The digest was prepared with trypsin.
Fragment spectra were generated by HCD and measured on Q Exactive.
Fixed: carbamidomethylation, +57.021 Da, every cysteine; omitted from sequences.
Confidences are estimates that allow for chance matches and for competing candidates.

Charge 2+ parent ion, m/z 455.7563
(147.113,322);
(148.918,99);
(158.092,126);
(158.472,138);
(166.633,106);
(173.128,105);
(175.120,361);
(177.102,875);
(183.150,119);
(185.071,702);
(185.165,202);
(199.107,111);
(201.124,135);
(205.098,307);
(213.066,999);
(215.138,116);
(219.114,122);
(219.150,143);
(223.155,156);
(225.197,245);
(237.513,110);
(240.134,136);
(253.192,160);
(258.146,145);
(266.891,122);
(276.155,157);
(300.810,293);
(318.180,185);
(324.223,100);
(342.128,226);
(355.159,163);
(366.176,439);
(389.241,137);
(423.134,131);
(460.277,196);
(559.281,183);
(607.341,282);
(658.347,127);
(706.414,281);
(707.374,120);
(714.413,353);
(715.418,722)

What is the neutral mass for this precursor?
909.498 Da, i.e. (m/z − 1.00728) × 2.

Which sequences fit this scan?
  GFVFALEK - very high

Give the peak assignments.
[(147.113, "y1"), (177.102, "a2"), (205.098, "b2"), (258.146, "y2-18"), (276.155, "y2"), (318.180, "internal-VFA"), (389.241, "y3"), (460.277, "y4"), (607.341, "y5"), (706.414, "y6")]

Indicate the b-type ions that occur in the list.
b2.

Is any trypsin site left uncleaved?
None present.

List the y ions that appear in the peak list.
y1, y2, y3, y4, y5 and y6.